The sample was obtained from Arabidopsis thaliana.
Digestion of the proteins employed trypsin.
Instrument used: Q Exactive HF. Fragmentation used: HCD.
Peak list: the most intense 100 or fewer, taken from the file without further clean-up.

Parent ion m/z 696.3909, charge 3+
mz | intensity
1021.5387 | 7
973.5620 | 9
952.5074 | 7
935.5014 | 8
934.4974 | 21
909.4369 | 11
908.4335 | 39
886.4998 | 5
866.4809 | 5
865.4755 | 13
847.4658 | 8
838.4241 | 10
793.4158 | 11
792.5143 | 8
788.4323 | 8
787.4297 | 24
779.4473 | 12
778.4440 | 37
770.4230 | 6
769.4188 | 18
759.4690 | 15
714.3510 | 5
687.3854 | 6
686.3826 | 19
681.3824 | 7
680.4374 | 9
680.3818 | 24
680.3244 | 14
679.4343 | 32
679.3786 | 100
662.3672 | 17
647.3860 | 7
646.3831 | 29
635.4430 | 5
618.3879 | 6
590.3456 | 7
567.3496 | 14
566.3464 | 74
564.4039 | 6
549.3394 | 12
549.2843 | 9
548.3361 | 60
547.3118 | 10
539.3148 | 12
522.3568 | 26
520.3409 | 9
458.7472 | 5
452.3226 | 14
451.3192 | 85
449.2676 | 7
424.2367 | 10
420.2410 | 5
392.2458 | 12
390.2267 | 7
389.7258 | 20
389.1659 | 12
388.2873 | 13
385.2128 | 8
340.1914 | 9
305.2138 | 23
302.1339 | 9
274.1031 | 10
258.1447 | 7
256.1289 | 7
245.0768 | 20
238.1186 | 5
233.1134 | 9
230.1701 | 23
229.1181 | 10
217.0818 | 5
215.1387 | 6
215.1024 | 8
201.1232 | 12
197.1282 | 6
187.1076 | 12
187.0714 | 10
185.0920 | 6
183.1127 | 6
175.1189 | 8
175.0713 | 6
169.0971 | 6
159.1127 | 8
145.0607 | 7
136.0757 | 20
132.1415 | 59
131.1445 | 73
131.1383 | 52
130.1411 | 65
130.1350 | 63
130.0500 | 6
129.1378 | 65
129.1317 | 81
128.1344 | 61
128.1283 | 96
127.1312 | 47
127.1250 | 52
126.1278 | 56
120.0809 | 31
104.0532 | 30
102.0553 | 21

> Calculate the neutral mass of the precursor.
The calculation (m/z − 1.00728) × 3 returns 2086.151 Da.

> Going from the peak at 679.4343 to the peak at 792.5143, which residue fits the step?
Gap 113.0800: leucine or isoleucine (L/I), residue mass 113.0841.

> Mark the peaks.
451.3192  y1
566.3464  y2
679.4343  y3
792.5143  y4
392.2458  b1
449.2676  b2
548.3361  b3
679.3786  b4
778.4440  b5
865.4755  b6
952.5074  b7
847.4658  b6-H2O
934.4974  b7-H2O
520.3409  a3
302.1339  int(SVD)
389.1659  int(SSVD)
102.0553  immonium E
104.0532  immonium M
305.2138  cleaved tag
126.1278  reporter ion
127.1250  reporter ion
127.1312  reporter ion
128.1283  reporter ion
128.1344  reporter ion
129.1317  reporter ion
129.1378  reporter ion
130.1350  reporter ion
130.1411  reporter ion
131.1383  reporter ion
131.1445  reporter ion
132.1415  reporter ion
452.3226  y1 iso1
549.3394  b3 iso1
567.3496  y2 iso1
680.3818  b4 iso1
680.4374  y3 iso1
681.3824  b4 iso2
779.4473  b5 iso1
866.4809  b6 iso1
935.5014  b7-H2O iso1

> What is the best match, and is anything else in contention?
(tmtpro)-SGVMVSSVDELIDK(tmtpro), 99%

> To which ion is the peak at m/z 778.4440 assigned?
The signal at m/z 778.4440 is annotated b5: the first 5 residues (SGVMV), charge 1+.

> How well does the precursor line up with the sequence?
The theoretical value, m/z 696.3898, yields a relative error of +1.5 ppm.

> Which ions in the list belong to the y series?
y1, y2, y3 and y4.

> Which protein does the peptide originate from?
Electron transfer flavoprotein subunit beta, mitochondrial (ETFB, Q9LSW8), residues 230 to 243; number of other genes with the same peptide: 6.